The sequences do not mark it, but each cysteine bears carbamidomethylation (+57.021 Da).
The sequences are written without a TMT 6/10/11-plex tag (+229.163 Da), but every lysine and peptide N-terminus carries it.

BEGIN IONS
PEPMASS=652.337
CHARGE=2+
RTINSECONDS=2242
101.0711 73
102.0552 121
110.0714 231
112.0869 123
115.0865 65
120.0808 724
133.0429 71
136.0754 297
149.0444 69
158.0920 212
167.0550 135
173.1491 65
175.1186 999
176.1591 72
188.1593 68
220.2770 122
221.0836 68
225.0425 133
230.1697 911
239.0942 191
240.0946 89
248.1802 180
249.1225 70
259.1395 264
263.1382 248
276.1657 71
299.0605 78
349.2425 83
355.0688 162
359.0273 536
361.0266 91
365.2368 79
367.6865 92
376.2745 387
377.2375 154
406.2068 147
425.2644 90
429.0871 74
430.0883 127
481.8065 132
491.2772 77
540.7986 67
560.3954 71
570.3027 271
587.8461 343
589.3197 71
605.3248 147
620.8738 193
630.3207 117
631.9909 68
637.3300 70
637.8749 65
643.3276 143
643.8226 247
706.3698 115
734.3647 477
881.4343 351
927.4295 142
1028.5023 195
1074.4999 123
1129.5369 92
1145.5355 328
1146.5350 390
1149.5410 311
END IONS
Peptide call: FNNEFFTR, high
Molecular formula: C58[13C]4H87N14[15N]O16; Theoretical neutral mass: 1302.6560 Da; Explained intensity: 48%; Order not fixed by the main ion series: none
Fragment annotation: 102.0552 -> E immonium | 112.0869 -> R-NH3 immonium | 120.0808 -> F immonium | 158.0920 -> y1-NH3+ | 175.1186 -> y1+ | 230.1697 -> tag ion | 259.1395 -> y2-NH3+ | 276.1657 -> y2+ | 349.2425 -> a1+ | 377.2375 -> b1+ | 406.2068 -> y3-NH3+ | 491.2772 -> b2+ | 570.3027 -> y4+ | 605.3248 -> b3+ | 643.3276 -> precursor-H2O++ | 643.8226 -> precursor-NH3++ | 706.3698 -> a4+ | 734.3647 -> b4+ | 881.4343 -> b5+ | 927.4295 -> y7+ | 1028.5023 -> b6+

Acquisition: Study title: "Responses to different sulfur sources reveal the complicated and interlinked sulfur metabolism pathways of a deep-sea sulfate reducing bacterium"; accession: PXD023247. Material from Oceanidesulfovibrio marinus was analysed. Sample details: run type: fraction series; strain: CS1; material: cells. The protein sample was treated with trypsin for digestion. Instrument = Q Exactive Plus; fragmentation = HCD.